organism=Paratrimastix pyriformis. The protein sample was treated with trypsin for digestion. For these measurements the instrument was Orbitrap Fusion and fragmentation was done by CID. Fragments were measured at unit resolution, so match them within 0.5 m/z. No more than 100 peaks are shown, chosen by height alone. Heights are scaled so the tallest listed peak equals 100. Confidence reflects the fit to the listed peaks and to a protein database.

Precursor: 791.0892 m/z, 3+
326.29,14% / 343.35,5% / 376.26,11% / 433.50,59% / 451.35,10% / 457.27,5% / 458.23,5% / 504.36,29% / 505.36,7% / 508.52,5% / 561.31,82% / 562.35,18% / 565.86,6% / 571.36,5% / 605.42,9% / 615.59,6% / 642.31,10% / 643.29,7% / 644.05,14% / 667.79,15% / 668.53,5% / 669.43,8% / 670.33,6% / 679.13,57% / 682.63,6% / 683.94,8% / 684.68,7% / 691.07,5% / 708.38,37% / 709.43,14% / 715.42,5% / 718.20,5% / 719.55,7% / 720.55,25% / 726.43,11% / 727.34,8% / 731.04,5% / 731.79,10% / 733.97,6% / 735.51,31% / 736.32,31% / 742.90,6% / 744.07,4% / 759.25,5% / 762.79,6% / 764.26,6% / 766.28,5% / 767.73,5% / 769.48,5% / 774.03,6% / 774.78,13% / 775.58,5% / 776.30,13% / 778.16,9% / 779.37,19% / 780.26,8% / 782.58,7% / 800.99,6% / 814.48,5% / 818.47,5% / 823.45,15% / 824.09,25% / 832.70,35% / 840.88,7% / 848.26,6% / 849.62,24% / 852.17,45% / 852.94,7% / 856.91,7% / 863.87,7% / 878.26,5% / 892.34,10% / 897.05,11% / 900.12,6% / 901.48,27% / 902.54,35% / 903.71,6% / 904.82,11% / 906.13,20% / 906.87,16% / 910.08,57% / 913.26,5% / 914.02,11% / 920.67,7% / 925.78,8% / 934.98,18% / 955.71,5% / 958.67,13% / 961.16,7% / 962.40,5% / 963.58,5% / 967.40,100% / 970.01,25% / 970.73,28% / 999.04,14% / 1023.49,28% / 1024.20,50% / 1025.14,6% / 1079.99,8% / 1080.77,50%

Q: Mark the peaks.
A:
376.26	y1
433.50	y2
504.36	y3
561.31	y4
708.38	y5
779.37	y6
667.79	y11^2
774.78	y13^2
852.17	y15^2
967.40	y17^2
1023.49	y18^2
1079.99	y19^2
720.55	y19^3
326.29	b3
669.43	b6
726.43	b7
731.79	b14^2
832.70	b16^2
906.13	b17^2
970.01	b19^2
897.05	b17-H2O^2
823.45	b8 or y14^2
505.36	y3 13C
562.35	y4 13C
709.43	y5 13C
780.26	y6 13C

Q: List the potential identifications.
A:
  VLLIDDGPTLTHGEMAFGAGK[+229.1629] (secure)

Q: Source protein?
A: Cobalamin synthesis protein P47K (PAPYR_6463, A0ABQ8UME8), residues 876 to 896.

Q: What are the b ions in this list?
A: b3, b6, b7, b14, b16, b17 and b19.

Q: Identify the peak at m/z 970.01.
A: The signal at m/z 970.01 is annotated b19^2: the first 19 residues (VLLIDDGPTLTHGEMAFGA), charge 2+.